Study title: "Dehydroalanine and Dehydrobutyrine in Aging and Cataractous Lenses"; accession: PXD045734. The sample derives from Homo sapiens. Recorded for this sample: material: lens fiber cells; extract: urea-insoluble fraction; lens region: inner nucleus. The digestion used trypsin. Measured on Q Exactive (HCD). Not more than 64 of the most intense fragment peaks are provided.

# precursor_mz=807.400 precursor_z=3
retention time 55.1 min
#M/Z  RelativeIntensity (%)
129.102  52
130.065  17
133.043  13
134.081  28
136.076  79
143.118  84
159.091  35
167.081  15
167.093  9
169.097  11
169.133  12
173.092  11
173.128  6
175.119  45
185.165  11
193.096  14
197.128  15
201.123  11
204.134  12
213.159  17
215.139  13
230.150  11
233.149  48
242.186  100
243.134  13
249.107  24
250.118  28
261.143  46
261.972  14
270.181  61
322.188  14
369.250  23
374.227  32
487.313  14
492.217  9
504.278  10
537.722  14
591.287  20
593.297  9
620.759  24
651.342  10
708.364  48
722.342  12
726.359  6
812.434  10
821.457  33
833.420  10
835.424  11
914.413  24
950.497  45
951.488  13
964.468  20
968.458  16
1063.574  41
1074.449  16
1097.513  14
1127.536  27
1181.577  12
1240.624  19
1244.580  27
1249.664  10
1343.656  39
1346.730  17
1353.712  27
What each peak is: nothing assigned
Possible sequences: unassigned
Measured neutral mass: 2419.178 Da